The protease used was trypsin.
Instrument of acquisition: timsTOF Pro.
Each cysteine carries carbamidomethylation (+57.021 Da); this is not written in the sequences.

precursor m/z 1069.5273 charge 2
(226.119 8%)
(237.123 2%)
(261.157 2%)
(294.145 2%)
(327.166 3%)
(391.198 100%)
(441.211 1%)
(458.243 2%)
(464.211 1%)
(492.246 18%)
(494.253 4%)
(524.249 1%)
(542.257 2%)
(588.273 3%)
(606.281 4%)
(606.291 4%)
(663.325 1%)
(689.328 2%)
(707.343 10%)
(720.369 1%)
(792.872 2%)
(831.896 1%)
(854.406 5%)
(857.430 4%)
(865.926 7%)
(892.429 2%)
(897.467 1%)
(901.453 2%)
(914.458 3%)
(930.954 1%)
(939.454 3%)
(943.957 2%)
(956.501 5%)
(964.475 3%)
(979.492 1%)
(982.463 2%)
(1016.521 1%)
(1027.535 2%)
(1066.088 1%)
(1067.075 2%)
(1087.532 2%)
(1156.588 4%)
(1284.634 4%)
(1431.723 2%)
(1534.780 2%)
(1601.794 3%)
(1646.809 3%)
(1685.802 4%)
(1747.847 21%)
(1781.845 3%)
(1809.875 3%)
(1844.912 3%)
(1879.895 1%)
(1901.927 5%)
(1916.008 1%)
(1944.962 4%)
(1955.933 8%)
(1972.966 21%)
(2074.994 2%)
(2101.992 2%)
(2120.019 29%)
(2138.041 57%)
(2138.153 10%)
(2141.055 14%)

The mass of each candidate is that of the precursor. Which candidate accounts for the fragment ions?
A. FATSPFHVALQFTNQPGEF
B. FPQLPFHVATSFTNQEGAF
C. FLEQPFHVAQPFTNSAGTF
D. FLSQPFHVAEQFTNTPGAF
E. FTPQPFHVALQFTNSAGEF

D, namely FLSQPFHVAEQFTNTPGAF. Ion matches (b and y): 1 for A, 5 for B, 3 for C, 23 for D and 1 for E.

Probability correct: 99%
Ions assigned: 391.198: y4, 2138.041: prec, 1972.966: b18, 1747.847: b15, 492.246: y5, 707.343: y7, 226.119: int(QP), 1955.933: b18-NH3, 865.926: b15-NH3 2+, 854.406: y8, 956.501: b8, 1901.927: b17, 1944.962: a18, 606.291: y6, 1284.634: b11, 857.430: b7, 1156.588: b10, 327.166: int(TPGA), 588.273: y6-H2O, 1646.809: b14, 1844.912: b16, 939.454: y17 2+, 458.243: b4-H2O, 1027.535: b9, 982.463: y9, 237.123: y2, 261.157: b2, 1431.723: b12, 689.328: y7-H2O, 294.145: y3, 720.369: b6, 831.896: y15 2+